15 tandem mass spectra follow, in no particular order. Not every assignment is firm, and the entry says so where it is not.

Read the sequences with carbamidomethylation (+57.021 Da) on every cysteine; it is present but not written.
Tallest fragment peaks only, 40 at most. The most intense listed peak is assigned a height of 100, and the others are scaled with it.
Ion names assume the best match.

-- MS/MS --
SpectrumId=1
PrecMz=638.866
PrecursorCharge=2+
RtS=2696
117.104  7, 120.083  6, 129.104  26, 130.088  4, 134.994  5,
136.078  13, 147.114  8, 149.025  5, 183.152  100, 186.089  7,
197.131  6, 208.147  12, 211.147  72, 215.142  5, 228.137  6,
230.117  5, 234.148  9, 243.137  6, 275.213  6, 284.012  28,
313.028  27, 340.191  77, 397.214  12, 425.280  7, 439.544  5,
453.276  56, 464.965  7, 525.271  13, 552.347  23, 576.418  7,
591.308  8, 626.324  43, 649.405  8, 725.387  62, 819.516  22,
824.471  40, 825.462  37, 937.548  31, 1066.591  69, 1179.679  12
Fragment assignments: y1 147.114, y2 234.148, y3 397.214, y5 525.271, y6 626.324, y7 725.387, y8 824.471, y9 937.548, y10 1066.591, y11 1179.679, b2 211.147, b3 340.191, b4 453.276, b5 552.347, y1-H2O 129.104, y1-NH3 130.088, a2 183.152, a4 425.280, internal LE-CO 215.142, internal TGA 230.117, internal LE 243.137, Y immonium 136.078
Ranking:
1. PLELVVTGAYSK - 99%

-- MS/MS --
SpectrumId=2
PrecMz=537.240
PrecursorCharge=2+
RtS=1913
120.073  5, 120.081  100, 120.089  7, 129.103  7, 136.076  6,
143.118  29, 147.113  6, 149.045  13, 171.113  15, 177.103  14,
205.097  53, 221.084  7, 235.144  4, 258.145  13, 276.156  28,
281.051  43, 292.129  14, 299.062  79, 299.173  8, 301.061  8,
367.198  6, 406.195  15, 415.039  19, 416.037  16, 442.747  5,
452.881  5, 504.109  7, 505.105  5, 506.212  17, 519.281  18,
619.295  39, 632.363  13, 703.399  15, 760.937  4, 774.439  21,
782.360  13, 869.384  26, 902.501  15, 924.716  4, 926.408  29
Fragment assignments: y1 147.113, y2 276.156, y4 506.212, y5 619.295, y6 782.360, y7 869.384, y8 926.408, b2 205.097, b3 292.129, y1-H2O 129.103, y2-H2O 258.145, a2 177.103, F immonium 120.081, Y immonium 136.076
Ranking:
1. FGSYLDDEK - 90%
Species: Homo sapiens

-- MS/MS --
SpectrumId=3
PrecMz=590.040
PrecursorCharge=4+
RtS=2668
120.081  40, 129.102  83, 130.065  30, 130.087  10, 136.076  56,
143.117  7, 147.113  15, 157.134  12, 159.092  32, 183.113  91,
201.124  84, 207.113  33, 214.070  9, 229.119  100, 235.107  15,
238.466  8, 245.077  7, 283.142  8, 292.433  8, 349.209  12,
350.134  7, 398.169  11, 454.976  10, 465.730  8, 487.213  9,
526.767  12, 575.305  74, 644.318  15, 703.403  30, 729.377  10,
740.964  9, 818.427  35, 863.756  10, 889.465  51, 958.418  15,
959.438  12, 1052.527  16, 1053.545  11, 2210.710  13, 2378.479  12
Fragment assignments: y1 147.113, y3 349.209, y5 575.305, y6 703.403, y7 818.427, y8 889.465, y9 1052.527, y9++ 526.767, b2 229.119, y1-H2O 129.102, y1-NH3 130.087, a2 201.124, internal SF-CO 207.113, internal SF 235.107, internal DE 245.077, internal YAD 350.134, internal SFY 398.169, internal DEKN 487.213, F immonium 120.081, Y immonium 136.076, W immonium 159.092
Ranking:
1. LDDEKNWGLSFYADKPETTK - 90%
Species: Homo sapiens

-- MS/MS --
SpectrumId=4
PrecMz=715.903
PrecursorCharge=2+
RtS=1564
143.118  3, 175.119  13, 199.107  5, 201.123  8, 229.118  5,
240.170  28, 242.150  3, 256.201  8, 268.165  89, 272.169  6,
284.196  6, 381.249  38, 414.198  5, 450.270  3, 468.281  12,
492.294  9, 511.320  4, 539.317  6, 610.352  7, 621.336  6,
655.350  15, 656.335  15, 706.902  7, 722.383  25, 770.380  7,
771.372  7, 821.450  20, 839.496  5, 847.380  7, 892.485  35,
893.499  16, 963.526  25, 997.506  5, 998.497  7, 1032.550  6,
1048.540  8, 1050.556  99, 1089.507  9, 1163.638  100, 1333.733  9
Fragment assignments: y1 175.119, y4 492.294, y5 621.336, y6 722.383, y7 821.450, y8 892.485, y9 963.526, y10 1050.556, y11 1163.638, b2 268.165, b3 381.249, b4 468.281, b5 539.317, b6 610.352, y10-H2O 1032.550, b4-H2O 450.270, a2 240.170, a5 511.320, p-H2O++ 706.902, internal LS 201.123, internal AAV 242.150
Ranking:
1. [Acetyl]-PKLSAAVTEAFVR - 99%
Species: Homo sapiens

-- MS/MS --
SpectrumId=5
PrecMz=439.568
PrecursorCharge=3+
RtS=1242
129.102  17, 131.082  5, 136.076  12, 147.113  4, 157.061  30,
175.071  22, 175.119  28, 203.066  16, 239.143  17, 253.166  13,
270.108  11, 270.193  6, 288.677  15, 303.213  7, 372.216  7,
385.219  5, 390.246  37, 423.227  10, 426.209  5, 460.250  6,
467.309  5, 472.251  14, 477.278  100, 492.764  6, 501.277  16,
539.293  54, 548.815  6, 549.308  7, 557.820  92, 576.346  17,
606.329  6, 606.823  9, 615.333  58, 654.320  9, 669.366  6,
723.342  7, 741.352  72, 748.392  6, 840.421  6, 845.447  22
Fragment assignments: y1 175.119, y2 303.213, y3 390.246, y4 477.278, y4++ 239.143, y5 576.346, y5++ 288.677, y7 748.392, y8 845.447, y8++ 423.227, y9++ 501.277, y10++ 557.820, y10+++ 372.216, y11++ 615.333, b2 203.066, b4 472.251, b7 741.352, b8 840.421, y4-NH3 460.250, y9-NH3++ 492.764, y10-H2O++ 548.815, y10-NH3++ 549.308, y11-H2O++ 606.329, y11-NH3++ 606.823, b7-H2O 723.342, a2 175.071, internal PGD 270.108, internal LR 270.193, internal DLR 385.219, internal RPGD 426.209
Ranking:
1. SDLRPGDVSSKR - 99%
Species: Homo sapiens

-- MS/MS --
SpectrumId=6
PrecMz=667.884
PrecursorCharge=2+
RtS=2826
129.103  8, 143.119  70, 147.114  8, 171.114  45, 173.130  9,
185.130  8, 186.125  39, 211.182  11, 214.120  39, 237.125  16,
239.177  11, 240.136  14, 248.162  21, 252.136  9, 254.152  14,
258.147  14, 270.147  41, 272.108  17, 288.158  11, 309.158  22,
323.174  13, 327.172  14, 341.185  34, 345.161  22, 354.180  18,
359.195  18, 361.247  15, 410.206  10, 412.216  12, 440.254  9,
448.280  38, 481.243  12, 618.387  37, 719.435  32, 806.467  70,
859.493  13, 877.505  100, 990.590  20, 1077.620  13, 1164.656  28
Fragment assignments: y1 147.114, y2 248.162, y3 361.247, y4 448.280, y6 618.387, y7 719.435, y8 806.467, y9 877.505, y10 990.590, y11 1077.620, y12 1164.656, b2 171.114, b3 258.147, y1-H2O 129.103, y9-H2O 859.493, b3-H2O 240.136, b4-H2O 327.172, b5-H2O 440.254, a2 143.119, internal LA 185.130, internal SSL-H2O 270.147, internal SSL 288.158, internal SSLA 359.195
Ranking:
1. AVSSLASTGLSLTK - 99%
Species: Homo sapiens

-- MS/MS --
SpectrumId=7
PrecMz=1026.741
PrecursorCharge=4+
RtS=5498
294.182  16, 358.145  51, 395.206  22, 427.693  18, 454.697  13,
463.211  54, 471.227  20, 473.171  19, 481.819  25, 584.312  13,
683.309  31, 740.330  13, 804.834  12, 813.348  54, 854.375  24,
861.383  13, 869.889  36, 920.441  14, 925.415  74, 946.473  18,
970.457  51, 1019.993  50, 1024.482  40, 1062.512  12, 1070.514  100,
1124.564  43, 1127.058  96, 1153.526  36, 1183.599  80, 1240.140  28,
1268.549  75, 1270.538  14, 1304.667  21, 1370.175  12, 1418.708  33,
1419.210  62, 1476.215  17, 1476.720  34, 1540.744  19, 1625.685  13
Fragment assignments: y2 294.182, y9 1124.564, y16++ 970.457, y17++ 1019.993, y18++ 1070.514, y19++ 1127.058, y20++ 1183.599, y21++ 1240.140, y22++ 1304.667, y23++ 1370.175, y24++ 1418.708, y25++ 1476.215, y26++ 1540.744, b4 395.206, b7 683.309, b8 740.330, b9 854.375, b9++ 427.693, b10 925.415, b10++ 463.211, b11 1024.482, b12 1153.526, b13 1268.549, b16 1625.685, b16++ 813.348, b17++ 869.889, b10-NH3++ 454.697, b16-NH3++ 804.834, b17-NH3++ 861.383, internal PME 358.145, internal PMEI 471.227, internal EDPM 473.171, internal PMEIL 584.312, y24++ 13C 1419.210, y25++ 13C 1476.720
Ranking:
1. SHAVSSNGNAVEDPMEILITVTDQNDNKPEFTQEVFK - 99%
Species: Homo sapiens

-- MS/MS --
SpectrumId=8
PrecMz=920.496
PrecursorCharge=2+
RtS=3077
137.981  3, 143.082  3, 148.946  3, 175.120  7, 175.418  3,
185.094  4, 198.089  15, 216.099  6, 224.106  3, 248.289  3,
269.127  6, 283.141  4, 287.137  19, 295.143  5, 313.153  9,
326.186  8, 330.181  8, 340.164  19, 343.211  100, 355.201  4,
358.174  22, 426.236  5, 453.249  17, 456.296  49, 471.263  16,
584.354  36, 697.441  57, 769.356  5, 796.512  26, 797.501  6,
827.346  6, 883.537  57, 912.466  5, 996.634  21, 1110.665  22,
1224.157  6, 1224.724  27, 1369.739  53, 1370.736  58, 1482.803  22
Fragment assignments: y1 175.120, y3 343.211, y4 456.296, y5 584.354, y6 697.441, y7 796.512, y8 883.537, y9 996.634, y10 1110.665, y11 1224.724, y3-NH3 326.186, b8-NH3 827.346, internal AA 143.082
Ranking:
1. [Acetyl]-SAAALCNNLSVLQLPAR - 99%
Species: Homo sapiens

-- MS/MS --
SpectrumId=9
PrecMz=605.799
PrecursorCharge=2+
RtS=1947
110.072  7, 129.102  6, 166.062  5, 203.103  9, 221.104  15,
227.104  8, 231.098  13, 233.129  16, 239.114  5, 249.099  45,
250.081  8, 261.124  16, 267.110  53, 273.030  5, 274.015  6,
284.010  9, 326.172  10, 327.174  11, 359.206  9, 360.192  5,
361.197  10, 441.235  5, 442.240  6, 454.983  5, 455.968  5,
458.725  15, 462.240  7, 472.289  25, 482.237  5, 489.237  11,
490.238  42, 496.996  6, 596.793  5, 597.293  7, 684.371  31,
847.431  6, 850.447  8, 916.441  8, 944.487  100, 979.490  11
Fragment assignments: y3 359.206, y4 472.289, y6 684.371, y7 847.431, y8 944.487, b2 267.110, b2-H2O 249.099, a2 239.114, p-H2O++ 596.793, internal PY-CO 233.129, internal PY 261.124, internal PDL 326.172, internal YPDL 489.237, H immonium 110.072, p-H2O++ 13C 597.293
Ranking:
1. EHPYPDLPSR - 99%

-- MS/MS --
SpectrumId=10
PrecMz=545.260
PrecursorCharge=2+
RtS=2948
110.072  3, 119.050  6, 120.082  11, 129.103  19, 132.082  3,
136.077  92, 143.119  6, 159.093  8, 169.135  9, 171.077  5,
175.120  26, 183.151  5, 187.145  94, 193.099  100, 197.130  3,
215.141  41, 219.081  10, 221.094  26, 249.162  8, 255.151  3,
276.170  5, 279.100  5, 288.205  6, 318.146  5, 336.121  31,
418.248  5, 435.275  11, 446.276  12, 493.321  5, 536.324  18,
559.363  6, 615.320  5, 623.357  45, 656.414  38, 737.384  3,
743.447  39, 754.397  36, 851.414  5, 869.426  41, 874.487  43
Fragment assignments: y1 175.120, y2 288.205, y3 435.275, y4 536.324, y5 623.357, y6 754.397, y7 869.426, b2 221.094, b3 336.121, y3-NH3 418.248, y7-H2O 851.414, a2 193.099, internal MS 219.081, internal YD 279.100, F immonium 120.082, Y immonium 136.077
Ranking:
1. GYDMSTFIR - 99%

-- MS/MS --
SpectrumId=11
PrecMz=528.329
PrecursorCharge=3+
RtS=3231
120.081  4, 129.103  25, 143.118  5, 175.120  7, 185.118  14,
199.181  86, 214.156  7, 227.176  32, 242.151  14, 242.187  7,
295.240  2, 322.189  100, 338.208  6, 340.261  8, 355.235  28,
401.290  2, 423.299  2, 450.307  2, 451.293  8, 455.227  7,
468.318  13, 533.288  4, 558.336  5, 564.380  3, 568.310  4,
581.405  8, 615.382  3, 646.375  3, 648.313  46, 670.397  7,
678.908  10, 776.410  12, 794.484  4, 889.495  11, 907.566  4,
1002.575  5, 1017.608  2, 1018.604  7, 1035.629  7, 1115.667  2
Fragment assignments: y1 175.120, y2 322.189, y5 648.313, y6 776.410, y7 889.495, y8 1002.575, y9 1115.667, y9++ 558.336, y11++ 678.908, b2 227.176, b3 355.235, b4 468.318, b5 581.405, y11-NH3++ 670.397, b3-NH3 338.208, b4-H2O 450.307, b4-NH3 451.293, b5-NH3 564.380, a2 199.181, internal IQ-CO 214.156, internal IQ 242.151, internal LK 242.187, internal LLL 340.261, internal KPND 455.227, F immonium 120.081
Ranking:
1. IIQLLLLKPNDFR - 99%
Species: Homo sapiens

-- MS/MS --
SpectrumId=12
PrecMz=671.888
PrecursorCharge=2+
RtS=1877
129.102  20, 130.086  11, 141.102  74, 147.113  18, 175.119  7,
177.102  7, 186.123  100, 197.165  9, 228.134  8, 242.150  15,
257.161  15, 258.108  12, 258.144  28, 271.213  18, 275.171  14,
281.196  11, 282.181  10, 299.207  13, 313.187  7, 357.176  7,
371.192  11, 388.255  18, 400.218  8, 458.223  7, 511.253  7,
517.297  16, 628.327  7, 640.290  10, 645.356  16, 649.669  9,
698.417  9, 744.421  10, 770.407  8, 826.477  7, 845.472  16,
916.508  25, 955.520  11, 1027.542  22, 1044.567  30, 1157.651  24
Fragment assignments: y1 147.113, y2 275.171, y3 388.255, y4 517.297, b2 242.150, b3 313.187, b8 826.477, b9 955.520, y1-H2O 129.102, y1-NH3 130.086, y2-H2O 257.161, y2-NH3 258.144, internal ELQ 371.192
Ranking:
1. IQALESALELQK - 75%

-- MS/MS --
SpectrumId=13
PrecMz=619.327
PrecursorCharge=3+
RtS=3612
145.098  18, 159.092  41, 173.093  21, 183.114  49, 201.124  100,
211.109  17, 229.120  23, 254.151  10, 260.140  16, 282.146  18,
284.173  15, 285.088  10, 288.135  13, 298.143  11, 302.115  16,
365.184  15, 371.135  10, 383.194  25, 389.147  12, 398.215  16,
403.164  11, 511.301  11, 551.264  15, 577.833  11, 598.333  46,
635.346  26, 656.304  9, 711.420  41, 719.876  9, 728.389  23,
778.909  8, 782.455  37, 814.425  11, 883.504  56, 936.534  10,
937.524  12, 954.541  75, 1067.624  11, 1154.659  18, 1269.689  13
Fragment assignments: y2 284.173, y3 398.215, y4 511.301, y5 598.333, y6 711.420, y7 782.455, y8 883.504, y9 954.541, y10 1067.624, y11 1154.659, y11++ 577.833, y12 1269.689, y12++ 635.346, y13++ 728.389, y14++ 778.909, y15++ 814.425, b2 229.120, y9-H2O 936.534, y13-NH3++ 719.876, b2-H2O 211.109, b3-H2O 282.146, b4-H2O 383.194, a2 201.124, internal AT-CO 145.098, internal AT 173.093, internal TW-CO 260.140, internal TW 288.135, internal WD 302.115, internal WDS-H2O 371.135, internal WDS 389.147, internal TWD 403.164, W immonium 159.092
Ranking:
1. EVATWDSIATALSLNHK - 99%
Species: Homo sapiens

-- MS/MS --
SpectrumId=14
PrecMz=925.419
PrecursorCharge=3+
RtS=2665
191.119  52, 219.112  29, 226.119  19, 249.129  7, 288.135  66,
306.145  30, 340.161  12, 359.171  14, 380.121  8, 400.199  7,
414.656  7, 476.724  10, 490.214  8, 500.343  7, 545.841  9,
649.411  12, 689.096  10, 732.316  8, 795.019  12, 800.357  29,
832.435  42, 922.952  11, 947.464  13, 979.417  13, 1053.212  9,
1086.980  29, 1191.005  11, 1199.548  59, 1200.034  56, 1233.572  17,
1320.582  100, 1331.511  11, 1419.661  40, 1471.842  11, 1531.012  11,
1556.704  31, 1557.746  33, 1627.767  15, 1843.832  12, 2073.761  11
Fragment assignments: y7 832.435, y8 947.464, y12 1233.572, y13 1320.582, y14 1419.661, y15 1556.704, y16 1627.767, y21++ 1086.980, y23++ 1199.548, b2 219.112, b3 306.145, y23-NH3++ 1191.005, b3-H2O 288.135, b4-H2O 359.171, a2 191.119, internal PQ 226.119, internal PQN 340.161
Ranking:
1. AFSAPQNSESQAHVSGGGDDSSRPTVW - 90%
Species: Homo sapiens

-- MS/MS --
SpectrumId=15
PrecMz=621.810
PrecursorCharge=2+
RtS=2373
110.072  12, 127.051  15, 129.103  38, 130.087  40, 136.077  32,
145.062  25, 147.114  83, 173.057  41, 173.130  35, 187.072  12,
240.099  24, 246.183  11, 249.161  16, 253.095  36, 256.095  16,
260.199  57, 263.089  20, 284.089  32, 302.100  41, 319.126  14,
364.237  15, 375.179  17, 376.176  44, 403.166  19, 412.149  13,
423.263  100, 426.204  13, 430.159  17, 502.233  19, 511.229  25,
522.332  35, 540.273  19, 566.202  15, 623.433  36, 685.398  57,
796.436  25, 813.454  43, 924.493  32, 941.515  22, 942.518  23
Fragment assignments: y1 147.114, y2 260.199, y3 423.263, y4 522.332, y5 685.398, y6 813.454, y7 941.515, b2 173.057, b3 302.100, b4 430.159, y1-H2O 129.103, y1-NH3 130.087, y6-NH3 796.436, y7-NH3 924.493, b3-H2O 284.089, b4-H2O 412.149, a2 145.062, internal GE 187.072, internal YVY 426.204, Y immonium 136.077, y7 13C 942.518
Ranking:
1. N[Deamidated]GEQQYVYLK - 99%
Species: Homo sapiens

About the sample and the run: The sample under study is from Homo sapiens. For these spectra the fragmentation method was HCD.